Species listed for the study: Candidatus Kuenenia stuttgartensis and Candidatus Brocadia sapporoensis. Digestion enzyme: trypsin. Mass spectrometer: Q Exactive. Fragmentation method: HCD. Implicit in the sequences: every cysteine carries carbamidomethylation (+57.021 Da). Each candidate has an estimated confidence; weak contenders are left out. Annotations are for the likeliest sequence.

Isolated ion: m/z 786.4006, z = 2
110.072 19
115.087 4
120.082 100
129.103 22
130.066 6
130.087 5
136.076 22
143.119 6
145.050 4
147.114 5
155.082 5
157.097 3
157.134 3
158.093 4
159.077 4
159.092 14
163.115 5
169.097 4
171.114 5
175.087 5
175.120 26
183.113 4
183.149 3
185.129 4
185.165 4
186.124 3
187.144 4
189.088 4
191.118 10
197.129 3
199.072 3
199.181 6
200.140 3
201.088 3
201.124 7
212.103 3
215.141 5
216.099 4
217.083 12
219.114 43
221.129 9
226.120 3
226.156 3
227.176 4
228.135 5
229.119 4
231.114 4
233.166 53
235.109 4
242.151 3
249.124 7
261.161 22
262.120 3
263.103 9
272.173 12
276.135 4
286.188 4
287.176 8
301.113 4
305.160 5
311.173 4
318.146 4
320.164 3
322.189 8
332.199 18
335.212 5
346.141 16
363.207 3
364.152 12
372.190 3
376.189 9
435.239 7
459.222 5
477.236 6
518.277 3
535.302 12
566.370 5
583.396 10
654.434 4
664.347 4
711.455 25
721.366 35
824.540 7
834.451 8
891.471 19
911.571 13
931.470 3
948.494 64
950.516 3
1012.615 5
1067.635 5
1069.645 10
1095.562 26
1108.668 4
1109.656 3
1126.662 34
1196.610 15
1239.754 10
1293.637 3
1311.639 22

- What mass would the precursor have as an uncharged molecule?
  1570.787 Da = 2 × (m/z − 1.00728).

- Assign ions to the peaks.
  175.120	y1 +R
322.189	y2 +F
535.302	y4 +NV
664.347	y5 +E
721.366	y6 +G
834.451	y7 +I
891.471	y8 +G
948.494	y9 +G
1095.562	y10 +F
1196.610	y11 +T
1311.639	y12 +D
261.161	b2 +LF
376.189	b3 +D
477.236	b4 +T
158.093	y1-17
305.160	y2-17
518.277	y4-17
931.470	y9-17
1293.637	y12-18
459.222	b4-18
233.166	a2
143.119	int(GI-28)
171.114	int(GI)
189.088	int(DT-28)
199.072	int(DT-18)
217.083	int(DT)
221.129	int(TF-28)
228.135	int(GGI)
231.114	int(TF-18)
235.109	int(FD-28)
249.124	int(TF)
262.120	int(FGG)
263.103	int(FD)
301.113	int(GEN)
346.141	int(FDT-18)
364.152	int(FDT)
120.082	Imm-F

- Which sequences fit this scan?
  LFDTFGGIGENVFR (99%)